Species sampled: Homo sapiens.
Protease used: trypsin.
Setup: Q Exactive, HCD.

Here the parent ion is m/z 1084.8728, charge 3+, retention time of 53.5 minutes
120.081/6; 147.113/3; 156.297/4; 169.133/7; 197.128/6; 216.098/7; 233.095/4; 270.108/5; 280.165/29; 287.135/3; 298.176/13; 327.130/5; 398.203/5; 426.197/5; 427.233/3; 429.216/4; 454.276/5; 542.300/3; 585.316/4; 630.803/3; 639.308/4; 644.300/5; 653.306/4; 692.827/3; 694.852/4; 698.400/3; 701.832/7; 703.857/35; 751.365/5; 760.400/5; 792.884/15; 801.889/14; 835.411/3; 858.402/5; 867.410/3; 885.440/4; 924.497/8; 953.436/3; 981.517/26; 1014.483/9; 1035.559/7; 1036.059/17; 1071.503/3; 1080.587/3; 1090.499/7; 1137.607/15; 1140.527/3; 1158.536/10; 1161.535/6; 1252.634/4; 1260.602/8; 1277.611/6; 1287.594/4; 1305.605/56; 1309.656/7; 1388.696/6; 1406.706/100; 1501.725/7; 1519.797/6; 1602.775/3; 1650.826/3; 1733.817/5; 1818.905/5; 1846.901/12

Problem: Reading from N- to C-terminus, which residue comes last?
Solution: K (lysine).

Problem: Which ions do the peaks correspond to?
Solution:
  147.113 y1
  454.276 y4
  585.316 y5
  698.400 y6
  924.497 y8
  981.517 y9
  1080.587 y10
  1137.607 y11
  1252.634 y12
  1309.656 y13
  1406.706 y14
  703.857 y14^2+
  1519.797 y15
  760.400 y15^2+
  1650.826 y16
  216.098 b2
  287.135 b3
  885.440 b8
  1014.483 b9
  1071.503 b10
  1158.536 b11
  1305.605 b12
  653.306 b12^2+
  701.832 b13^2+
  1501.725 b14
  751.365 b14^2+
  1602.775 b15
  801.889 b15^2+
  1733.817 b16
  867.410 b16^2+
  1846.901 b17
  1388.696 y14-H2O
  694.852 y14-H2O^2+
  270.108 b3-NH3
  1140.527 b11-H2O
  1287.594 b12-H2O
  644.300 b12-H2O^2+
  692.827 b13-H2O^2+
  792.884 b15-H2O^2+
  858.402 b16-H2O^2+
  1277.611 a12
  1818.905 a17
  169.133 internal-PV-CO
  197.128 internal-PV
  233.095 internal-TM
  280.165 internal-PVT-H2O
  298.176 internal-PVT
  327.130 internal-PGDG
  426.197 internal-PGDGV
  429.216 internal-PVTM
  542.300 internal-PVTML
  120.081 immonium F

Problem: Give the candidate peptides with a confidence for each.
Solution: SQAEDVRVEGSFPVTMLPGDGVGPELMHAVK, confident, 99%

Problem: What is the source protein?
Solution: Isocitrate dehydrogenase [NAD] subunit beta, mitochondrial (IDH3B, O43837), residues 38 to 68.

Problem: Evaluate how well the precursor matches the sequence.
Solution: A theoretical m/z of 1084.8724 puts the error at +0.3 ppm.

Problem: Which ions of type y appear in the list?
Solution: y1, y4, y5, y6, y8, y9, y10, y11, y12, y13, y14, y15 and y16.